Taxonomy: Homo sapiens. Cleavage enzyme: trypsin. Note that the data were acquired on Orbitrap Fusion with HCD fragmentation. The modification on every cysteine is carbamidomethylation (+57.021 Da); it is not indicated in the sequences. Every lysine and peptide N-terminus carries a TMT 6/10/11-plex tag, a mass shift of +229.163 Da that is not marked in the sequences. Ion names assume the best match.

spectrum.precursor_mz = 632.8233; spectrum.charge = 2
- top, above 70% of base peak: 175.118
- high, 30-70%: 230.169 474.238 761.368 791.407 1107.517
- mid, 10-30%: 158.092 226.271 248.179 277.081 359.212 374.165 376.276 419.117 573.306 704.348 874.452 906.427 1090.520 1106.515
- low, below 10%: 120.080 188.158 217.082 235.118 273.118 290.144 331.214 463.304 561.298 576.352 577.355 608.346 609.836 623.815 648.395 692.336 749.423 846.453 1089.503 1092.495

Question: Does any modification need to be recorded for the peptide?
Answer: No, none to report.

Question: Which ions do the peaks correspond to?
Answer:
y1+: 175.118
y2+: 290.144
y5+: 561.298
y6+: 692.336
y7+: 791.407
y8+: 906.427
b1+: 359.212
b2+: 474.238
b3+: 573.306
b4+: 704.348
b5+: 761.368
b6+: 874.452
b8+: 1090.520
y1-NH3+: 158.092
y2-NH3+: 273.118
y3-NH3+: 374.165
a1+: 331.214
a6+: 846.453
p-H2O++: 623.815
int. TD: 217.082
whole tag: 230.169

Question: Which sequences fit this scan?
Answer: EDVMGITDR
Estimated confidence: confident

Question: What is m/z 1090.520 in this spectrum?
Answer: m/z 1090.520 represents b8+, namely the first 8 residues (EDVMGITD), charge 1+.

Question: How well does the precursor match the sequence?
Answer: The m/z should be 632.8239 in theory, so the error is -0.9 ppm.